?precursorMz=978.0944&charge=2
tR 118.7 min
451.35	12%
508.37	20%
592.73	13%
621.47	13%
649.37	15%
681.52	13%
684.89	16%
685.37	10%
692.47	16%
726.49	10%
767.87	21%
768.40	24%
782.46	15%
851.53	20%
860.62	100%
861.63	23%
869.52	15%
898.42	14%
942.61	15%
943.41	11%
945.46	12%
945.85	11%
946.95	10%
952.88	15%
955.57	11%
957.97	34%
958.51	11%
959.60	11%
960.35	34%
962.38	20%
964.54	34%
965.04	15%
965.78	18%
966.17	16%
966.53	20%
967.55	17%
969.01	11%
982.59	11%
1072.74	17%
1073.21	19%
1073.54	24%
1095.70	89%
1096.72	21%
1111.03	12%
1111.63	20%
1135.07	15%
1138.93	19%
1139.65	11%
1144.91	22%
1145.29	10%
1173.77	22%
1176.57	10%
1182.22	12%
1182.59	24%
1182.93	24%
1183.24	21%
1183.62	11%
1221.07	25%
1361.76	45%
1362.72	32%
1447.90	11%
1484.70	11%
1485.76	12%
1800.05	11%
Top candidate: (tmtpro)-YNSLSILPAALGK(tmtpro) - high
Modified residues: a TMTpro tag on the N-terminus and a TMTpro tag on K13; Precursor error: -0.3 ppm; Bond coverage: 8 of 12; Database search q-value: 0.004; Source protein: Prostamide/prostaglandin F synthase (PRXL2B, Q8TBF2); Residues the ladder does not order: Y1-L4, P8-A9
Fragment assignments:
451.35 → y1
508.37 → y2
621.47 → y3
692.47 → y4
782.46 → b4
851.53 → b5-H2O
860.62 → y6
861.63 → y6 isotope
869.52 → b5
964.54 → b6-H2O
969.01 → parent-H2O 2+
982.59 → b6
1095.70 → b7
1096.72 → b7 isotope
1173.77 → y9
1447.90 → b11

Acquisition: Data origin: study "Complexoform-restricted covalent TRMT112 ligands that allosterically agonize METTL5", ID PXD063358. The sample under study is from Homo sapiens. Recorded for this sample: strain: Ramos; material: cells; extract: streptavidin enrichment of probe-labelled proteins (protein-directed ABPP); method: TMT multiplex, MS3, Orbitrap; multiplexed conditions: DMSO or competitors FWG-1A, FWG-1B, FWG-2A, FWG-2B (50 µM, 3 h) followed by alkyne probes FWG-3A, FWG-3B, FWG-4A, FWG-4B (10 µM, 1 h); fraction: 01. Protein digestion was performed with trypsin. Dissociation method: CID. The fragment scans are low resolution (about ±0.5 m/z).